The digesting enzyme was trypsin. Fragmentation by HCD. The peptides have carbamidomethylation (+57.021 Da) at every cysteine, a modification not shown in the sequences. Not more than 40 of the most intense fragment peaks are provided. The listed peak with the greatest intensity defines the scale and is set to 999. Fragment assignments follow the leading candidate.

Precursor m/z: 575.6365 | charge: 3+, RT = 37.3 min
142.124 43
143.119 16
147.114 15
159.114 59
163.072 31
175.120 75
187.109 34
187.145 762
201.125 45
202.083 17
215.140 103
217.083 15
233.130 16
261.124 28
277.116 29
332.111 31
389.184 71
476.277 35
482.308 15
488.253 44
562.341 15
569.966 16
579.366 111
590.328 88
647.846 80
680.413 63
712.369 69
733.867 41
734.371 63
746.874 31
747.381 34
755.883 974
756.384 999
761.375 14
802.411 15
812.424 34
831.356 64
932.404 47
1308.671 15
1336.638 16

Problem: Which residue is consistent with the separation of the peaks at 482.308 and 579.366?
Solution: The peaks are 97.058 apart, matching proline (P) with residue mass 97.053.

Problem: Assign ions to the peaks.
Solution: y1 175.120; y4 482.308; y5 579.366; y6 680.413; y8 2+ 476.277; y10 2+ 590.328; y11 2+ 647.846; y12 2+ 712.369; y13 2+ 755.883; y14 2+ 812.424; b2 215.140; y5-NH3 562.341; y13-H2O 2+ 746.874; a2 187.145; prec-NH3 3+ 569.966; int IS 201.125; int SE 217.083; int SED 332.111; y13-H2O 2+ iso1 747.381; y13 2+ iso1 756.384

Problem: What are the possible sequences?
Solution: TISEDVERDTPPPLR 99%